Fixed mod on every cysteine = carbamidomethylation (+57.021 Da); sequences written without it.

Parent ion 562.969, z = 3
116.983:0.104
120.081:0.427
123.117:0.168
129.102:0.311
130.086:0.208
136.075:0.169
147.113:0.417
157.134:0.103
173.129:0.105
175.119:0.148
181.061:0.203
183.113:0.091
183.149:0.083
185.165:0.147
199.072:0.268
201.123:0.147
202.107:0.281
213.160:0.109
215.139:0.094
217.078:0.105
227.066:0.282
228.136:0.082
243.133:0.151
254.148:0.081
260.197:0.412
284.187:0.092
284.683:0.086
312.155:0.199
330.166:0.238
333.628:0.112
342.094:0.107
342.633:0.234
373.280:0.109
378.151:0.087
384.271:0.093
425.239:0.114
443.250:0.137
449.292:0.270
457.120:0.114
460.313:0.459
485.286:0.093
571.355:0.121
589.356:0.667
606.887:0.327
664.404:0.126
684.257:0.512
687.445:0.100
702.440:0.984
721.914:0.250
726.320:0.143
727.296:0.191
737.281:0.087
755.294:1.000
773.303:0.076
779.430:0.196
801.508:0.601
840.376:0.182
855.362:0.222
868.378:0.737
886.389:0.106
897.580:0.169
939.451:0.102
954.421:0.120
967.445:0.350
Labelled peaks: [(755.29, "b7-H2O"), (702.44, "y6"), (868.38, "b8-H2O"), (589.36, "y5"), (801.51, "y7"), (684.26, "b6-H2O"), (460.31, "y4"), (147.11, "y1"), (260.20, "y2"), (967.45, "b9-H2O"), (606.89, "y11++"), (129.10, "y1-H2O"), (227.07, "b2-H2O"), (721.91, "y13++"), (330.17, "internal-LES"), (342.63, "b6-H2O++"), (130.09, "y1-NH3"), (312.16, "internal-LES-H2O"), (779.43, "y14++"), (243.13, "internal-LE"), (201.12, "internal-SL"), (185.17, "internal-IV-CO"), (443.25, "internal-LESL"), (664.40, "y12++"), (457.12, "b4-H2O"), (373.28, "y3"), (213.16, "internal-IV"), (342.09, "b3-H2O"), (886.39, "b8"), (173.13, "internal-SL-CO"), (215.14, "internal-LE-CO"), (183.11, "internal-SL-H2O"), (378.15, "b7-H2O++"), (773.30, "b7")]
Best hit: EDDDARAIVLESLLK - 0.99
Modifications: none | Chemical formula: C72H123N19O27 | Calculated mass: 1685.8836 Da | Cleavages seen: 12 of 14 | Protein: Mercuric reductase A (Esi_0098_0083, D7G9I3) | Taxon: Ectocarpus siliculosus | Precursor neutral mass: 1685.885 Da

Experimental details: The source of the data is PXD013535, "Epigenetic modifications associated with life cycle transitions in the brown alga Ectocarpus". The specimen is from Ectocarpus siliculosus. Sample conditions: strain: Ec32; material: histones from isolated nuclei; extract: acid-extracted histones, SDS-PAGE gel band, protease digest. Proteins were proteolysed with trypsin. Data were collected with HCD fragmentation on Q Exactive HF-X.